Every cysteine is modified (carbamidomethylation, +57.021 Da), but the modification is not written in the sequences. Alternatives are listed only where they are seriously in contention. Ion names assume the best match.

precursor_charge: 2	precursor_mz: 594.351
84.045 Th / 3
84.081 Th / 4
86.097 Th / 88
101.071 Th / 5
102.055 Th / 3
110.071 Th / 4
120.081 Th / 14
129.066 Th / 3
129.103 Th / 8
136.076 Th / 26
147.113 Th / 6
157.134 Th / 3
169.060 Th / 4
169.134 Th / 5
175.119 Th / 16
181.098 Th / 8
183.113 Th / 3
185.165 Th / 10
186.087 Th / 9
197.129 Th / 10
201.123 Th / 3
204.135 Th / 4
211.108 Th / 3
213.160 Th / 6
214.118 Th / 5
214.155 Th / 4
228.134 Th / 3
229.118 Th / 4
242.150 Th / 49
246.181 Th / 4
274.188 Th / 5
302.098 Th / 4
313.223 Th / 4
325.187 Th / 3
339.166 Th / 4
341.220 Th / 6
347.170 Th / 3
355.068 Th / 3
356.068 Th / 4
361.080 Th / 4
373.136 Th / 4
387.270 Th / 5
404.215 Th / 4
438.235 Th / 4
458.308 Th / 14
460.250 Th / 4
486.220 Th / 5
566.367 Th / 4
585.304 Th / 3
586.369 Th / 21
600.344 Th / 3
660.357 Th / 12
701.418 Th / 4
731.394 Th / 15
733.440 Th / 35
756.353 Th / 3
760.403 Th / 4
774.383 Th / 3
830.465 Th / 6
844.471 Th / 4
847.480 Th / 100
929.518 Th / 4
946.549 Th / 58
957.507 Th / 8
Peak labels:
  175.119 y1 +R
  274.188 y2 +V
  387.270 y3 +L
  458.308 y4 +A
  586.369 y5 +Q
  733.440 y6 +F
  847.480 y7 +N
  946.549 y8 +V
  129.066 b2 +GA
  242.150 b3 +I
  341.220 b4 +V
  929.518 y8-NH3
  438.235 b5-NH3
  585.304 b6-NH3
  101.071 a2
  214.155 a3
  313.223 a4
  185.165 internal IV-CO
  213.160 internal IV
  214.118 internal VN
  347.170 internal FQA
  84.045 immonium Q-NH3
  86.097 immonium L/I
  120.081 immonium F
Sequences that fit:
* GAIVNFQALVR (0.90)
Calculated mass: 1186.6822 Da; Share of listed intensity explained: 68%; Backbone bonds with an ion: 9 of 10; Protein's organism: Sordaria macrospora; Observed mass: 1186.687 Da; Stretches of unproven order: G1-A2

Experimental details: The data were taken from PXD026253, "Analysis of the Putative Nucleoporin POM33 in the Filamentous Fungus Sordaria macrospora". Sample species: Sordaria macrospora. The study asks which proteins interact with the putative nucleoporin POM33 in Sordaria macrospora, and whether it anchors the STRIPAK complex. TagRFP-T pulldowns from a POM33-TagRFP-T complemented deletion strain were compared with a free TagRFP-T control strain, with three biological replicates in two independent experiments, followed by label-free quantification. Sample conditions: material: mycelium; medium: biomalt maize medium (BMM), liquid; time: 3 days growth; extract: anti-TagRFP-T pulldown, in-gel tryptic digest. The protease here was trypsin. These spectra were measured on Q Exactive HF. Fragment peaks have been charge-reduced to 1+ wherever their charge could be determined.